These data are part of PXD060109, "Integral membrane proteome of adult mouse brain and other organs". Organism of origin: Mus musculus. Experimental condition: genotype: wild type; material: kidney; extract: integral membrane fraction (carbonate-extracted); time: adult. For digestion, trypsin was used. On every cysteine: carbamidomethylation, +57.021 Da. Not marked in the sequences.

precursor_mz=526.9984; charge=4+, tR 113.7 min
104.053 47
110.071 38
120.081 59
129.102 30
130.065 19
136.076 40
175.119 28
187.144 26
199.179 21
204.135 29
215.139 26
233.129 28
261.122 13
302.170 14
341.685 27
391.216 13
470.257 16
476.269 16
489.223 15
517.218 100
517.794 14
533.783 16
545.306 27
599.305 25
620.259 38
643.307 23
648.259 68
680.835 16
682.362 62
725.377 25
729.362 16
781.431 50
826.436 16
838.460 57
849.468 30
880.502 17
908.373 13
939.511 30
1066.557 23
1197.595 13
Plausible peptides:
#1 DRMNMPYMDAVVHEIQR 99%
Modified residues: none
Elemental formula: C88H141N27O27S3
Precursor error: -0.4 ppm
Share of listed intensity explained: 63%
Bond coverage: 11 of 16
Neutral mass: 2103.964 Da
Ions assigned:
104.053: imm. M
110.071: imm. H
136.076: imm. Y
175.119: y1
233.129: int. PY-28
261.122: int. PY
341.685: y5^2+
391.216: y6^2+
476.269: y8^2+
489.223: a4
517.218: b4
533.783: y9^2+
545.306: y4
599.305: y10^2+
620.259: a5
648.259: b5
680.835: y11^2+
682.362: y5
729.362: y12^2+
781.431: y6
880.502: y7
908.373: b7
1066.557: y9
1197.595: y10